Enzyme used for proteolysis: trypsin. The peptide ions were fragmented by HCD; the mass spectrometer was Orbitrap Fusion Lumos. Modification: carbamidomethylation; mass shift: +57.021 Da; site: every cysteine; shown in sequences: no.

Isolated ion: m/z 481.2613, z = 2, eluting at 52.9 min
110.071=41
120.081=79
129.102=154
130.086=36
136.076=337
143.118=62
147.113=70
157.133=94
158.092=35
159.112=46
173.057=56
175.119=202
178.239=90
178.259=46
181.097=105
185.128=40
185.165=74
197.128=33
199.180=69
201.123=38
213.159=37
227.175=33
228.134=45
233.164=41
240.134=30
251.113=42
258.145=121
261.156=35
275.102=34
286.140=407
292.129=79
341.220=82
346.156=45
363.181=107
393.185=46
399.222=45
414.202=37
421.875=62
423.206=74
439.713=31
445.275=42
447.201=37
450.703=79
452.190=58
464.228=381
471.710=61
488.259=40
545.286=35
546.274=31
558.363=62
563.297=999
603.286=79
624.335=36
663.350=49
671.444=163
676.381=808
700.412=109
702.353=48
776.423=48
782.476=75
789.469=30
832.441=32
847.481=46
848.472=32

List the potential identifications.
1. N[+0.9840]GLIVTGMR - 95%

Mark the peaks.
{"158.092": "y1-NH3+", "173.057": "b2+", "175.119": "y1+", "185.165": "internal-IV-CO", "199.180": "internal-LI-CO", "201.123": "internal-VT", "213.159": "internal-IV", "227.175": "internal-LI", "258.145": "a3+", "286.140": "b3+", "346.156": "y3-NH3+", "363.181": "y3+", "399.222": "b4+", "447.201": "y4-NH3+", "464.228": "y4+", "545.286": "y5-H2O+", "546.274": "y5-NH3+", "563.297": "y5+", "676.381": "y6+", "789.469": "y7+"}

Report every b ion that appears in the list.
b2, b3 and b4.

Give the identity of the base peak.
m/z 563.297 is labelled y5+, which refers to the last 5 residues (VTGMR), charge 1+.

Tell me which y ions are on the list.
y1, y3, y4, y5, y6 and y7.